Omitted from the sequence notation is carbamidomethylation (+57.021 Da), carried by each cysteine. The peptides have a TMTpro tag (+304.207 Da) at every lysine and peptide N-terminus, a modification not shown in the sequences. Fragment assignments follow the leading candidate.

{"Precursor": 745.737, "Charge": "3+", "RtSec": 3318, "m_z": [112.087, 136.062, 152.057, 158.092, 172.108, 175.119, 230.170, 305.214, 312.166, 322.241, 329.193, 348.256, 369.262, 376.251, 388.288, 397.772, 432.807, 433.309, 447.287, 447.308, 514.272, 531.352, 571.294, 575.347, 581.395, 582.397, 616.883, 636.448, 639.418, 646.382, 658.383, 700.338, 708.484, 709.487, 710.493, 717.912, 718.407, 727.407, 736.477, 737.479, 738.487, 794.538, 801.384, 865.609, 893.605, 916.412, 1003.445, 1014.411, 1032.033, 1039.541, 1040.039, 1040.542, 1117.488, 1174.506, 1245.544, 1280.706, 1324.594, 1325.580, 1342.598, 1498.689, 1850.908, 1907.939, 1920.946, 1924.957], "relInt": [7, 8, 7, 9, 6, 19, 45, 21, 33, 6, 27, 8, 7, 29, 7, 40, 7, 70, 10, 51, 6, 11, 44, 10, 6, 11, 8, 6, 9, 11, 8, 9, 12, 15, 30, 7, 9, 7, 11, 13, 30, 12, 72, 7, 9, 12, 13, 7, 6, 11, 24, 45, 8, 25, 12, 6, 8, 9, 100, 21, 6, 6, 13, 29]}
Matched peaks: 112.087 = immonium R-17 | 158.092 = y1-17 | 175.119 = y1 | 305.214 = tag ion | 312.166 = y3-17 | 329.193 = y3 | 369.262 = b1^2 | 397.772 = b2^2 | 447.308 = b3^2 | 514.272 = y5 | 531.352 = b5^2 | 571.294 = y6 | 616.883 = b7^2 | 700.338 = y7 | 717.912 = b9^2 | 718.407 = b9^2+i | 794.538 = b2 | 801.384 = y8 | 865.609 = a3 | 893.605 = b3 | 916.412 = y9 | 1003.445 = y10 | 1117.488 = y11 | 1174.506 = y12 | 1245.544 = y13 | 1324.594 = y14-18 | 1325.580 = y14-17 | 1342.598 = y14 | 1498.689 = y16
Potential peptides:
* KGVPAGNSDTEGGQPGR, probability 0.99
Elemental formula: C81[13C]14H157N25[15N]4O32; Theoretical neutral mass: 2234.1901 Da; Share of listed intensity explained: 54%; Cleavages seen: 14 of 16; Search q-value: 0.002; Peptide ends: one end was not made by the enzyme; Order taken from the database: G13-Q14, P15-G16

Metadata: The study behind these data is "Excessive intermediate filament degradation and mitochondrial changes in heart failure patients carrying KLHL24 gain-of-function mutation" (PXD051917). The sample comes from Homo sapiens. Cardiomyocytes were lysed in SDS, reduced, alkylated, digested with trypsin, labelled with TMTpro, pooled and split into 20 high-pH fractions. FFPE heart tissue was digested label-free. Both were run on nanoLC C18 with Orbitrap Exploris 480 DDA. For digestion, trypsin was used. Fragmentation by HCD; spectra measured on Orbitrap Exploris 480.